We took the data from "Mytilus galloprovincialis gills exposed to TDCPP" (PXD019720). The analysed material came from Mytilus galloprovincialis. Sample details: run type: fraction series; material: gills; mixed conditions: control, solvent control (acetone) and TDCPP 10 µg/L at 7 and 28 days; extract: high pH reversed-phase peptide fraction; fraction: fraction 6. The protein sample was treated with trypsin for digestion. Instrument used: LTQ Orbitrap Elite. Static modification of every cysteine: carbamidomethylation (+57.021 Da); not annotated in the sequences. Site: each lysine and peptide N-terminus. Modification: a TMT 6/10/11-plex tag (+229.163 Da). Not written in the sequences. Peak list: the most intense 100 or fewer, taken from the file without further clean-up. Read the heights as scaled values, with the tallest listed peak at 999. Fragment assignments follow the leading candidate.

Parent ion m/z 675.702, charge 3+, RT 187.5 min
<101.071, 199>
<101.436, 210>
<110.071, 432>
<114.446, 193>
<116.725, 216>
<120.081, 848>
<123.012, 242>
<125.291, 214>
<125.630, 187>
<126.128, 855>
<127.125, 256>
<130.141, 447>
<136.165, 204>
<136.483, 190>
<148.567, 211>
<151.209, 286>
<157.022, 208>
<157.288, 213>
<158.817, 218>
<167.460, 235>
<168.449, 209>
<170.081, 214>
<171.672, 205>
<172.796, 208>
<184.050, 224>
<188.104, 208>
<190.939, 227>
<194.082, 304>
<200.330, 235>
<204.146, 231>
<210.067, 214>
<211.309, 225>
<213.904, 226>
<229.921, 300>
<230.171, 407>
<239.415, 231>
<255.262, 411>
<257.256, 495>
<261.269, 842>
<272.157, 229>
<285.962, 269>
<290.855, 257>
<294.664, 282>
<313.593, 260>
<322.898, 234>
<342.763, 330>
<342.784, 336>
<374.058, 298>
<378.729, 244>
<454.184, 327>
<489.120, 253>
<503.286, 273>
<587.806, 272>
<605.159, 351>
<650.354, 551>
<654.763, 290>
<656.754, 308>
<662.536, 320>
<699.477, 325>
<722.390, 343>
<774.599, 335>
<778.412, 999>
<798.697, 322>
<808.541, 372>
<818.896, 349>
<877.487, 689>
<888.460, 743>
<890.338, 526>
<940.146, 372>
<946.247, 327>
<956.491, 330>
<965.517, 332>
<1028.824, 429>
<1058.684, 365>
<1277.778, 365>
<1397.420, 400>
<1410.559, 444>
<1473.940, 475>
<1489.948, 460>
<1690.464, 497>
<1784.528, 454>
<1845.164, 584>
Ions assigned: 101.07: imm(Q) | 120.08: imm(F) | 126.13: tag reporter | 127.13: tag reporter | 130.14: tag reporter | 230.17: cleaved tag | 503.29: b2 | 650.35: b3 | 778.41: b4 | 877.49: b5 | 888.46: y6
Call: LCFQVFLPDENGK
Confidence: very likely
Alternatives: nothing close
PTMs: only the fixed ones; Theoretical neutral mass: 2024.0807 Da; Intensity explained: 22%; Cleavages seen: 5 of 12; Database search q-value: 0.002; Order not shown by the fragments: L1-C2, F6-L7, P8-K13